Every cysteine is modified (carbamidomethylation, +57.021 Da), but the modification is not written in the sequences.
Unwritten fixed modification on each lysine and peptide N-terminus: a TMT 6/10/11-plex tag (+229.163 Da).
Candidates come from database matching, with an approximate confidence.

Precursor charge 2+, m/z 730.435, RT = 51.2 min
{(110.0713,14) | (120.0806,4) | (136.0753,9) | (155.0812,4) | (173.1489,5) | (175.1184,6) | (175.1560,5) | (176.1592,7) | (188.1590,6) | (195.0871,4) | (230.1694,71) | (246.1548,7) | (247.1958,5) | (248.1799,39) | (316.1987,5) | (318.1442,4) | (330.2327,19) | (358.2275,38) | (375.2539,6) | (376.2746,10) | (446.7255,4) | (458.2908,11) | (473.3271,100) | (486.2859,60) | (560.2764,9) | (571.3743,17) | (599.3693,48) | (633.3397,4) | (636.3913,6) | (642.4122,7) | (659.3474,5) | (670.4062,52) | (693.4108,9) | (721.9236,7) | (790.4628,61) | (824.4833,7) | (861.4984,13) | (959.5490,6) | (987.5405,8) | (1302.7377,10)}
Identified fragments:
- 473.3271: y2+
- 230.1694: intact tag
- 790.4628: y5+
- 486.2859: b2+
- 670.4062: b4+
- 599.3693: b3+
- 358.2275: b1+
- 330.2327: a1+
- 571.3743: a3+
- 861.4984: y6+
- 458.2908: a2+
- 376.2746: y1+
- 136.0753: immonium Y
- 693.4108: y4+
- 987.5405: b7+
- 824.4833: b6+
- 642.4122: a4+
- 721.9236: parent-NH3++
- 636.3913: y3+
- 959.5490: a7+
- 155.0812: int(PG)
- 318.1442: int(PGY)
Suggested sequence: QQLAPGYPK [near certain, 99%]
Theoretical neutral mass: 1458.8600 Da
Intensity explained: 79%
Bond coverage: 8 of 8
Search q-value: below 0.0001
Protein's organism: Mus musculus
Measured neutral mass: 1458.855 Da
Stretches of unproven order: none

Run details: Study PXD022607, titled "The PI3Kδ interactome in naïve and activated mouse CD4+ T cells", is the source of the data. Taxonomy: Mus musculus. Sample details: material: CD4+ T cell blasts; extract: streptavidin affinity purification; mixed: p110δ-AviTag vs control pull-down, unstimulated vs TCR-stimulated. Peptides were produced with trypsin as the protease. The fragmentation method was HCD, and the measurements were made on Q Exactive Plus.